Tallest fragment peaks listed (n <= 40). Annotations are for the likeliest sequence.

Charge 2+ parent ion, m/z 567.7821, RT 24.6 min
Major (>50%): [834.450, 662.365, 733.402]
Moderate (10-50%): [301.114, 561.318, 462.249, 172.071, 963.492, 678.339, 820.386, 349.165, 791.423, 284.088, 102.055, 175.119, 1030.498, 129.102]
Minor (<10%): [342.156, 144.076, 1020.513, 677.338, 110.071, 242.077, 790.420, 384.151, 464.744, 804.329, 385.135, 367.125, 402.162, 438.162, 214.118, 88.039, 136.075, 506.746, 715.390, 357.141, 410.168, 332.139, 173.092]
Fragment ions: 175.119 -> y(1)+, 349.165 -> y(2)+, 462.249 -> y(3)+, 561.318 -> y(4)+, 662.365 -> y(5)+, 733.402 -> y(6)+, 834.450 -> y(7)+, 963.492 -> y(8)+, 1020.513 -> y(9)+, 172.071 -> b(2)+, 301.114 -> b(3)+, 402.162 -> b(4)+, 332.139 -> y(2)-NH3+, 715.390 -> y(6)-H2O+, 284.088 -> b(3)-NH3+, 384.151 -> b(4)-H2O+, 385.135 -> b(4)-NH3+, 144.076 -> a(2)+, 173.092 -> int(TA), 102.055 -> Imm-E
First choice: NGETATVLC(pam)R
Certainty: 0.90
Modifications: propionamide on C9
Molecular formula: C45H79N15O17S
Calculated monoisotopic mass: 1133.5499 Da
Error: -0.2 ppm
Share of listed intensity explained: 76%
Backbone bonds with an ion: 9 of 9
Observed mass: 1133.550 Da

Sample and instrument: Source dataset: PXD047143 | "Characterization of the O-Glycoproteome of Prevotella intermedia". Taxonomy: Prevotella intermedia ATCC 25611 = DSM 20706. The sample: strain: ATCC 25611. Protease used: trypsin. Measured on Orbitrap Fusion Lumos.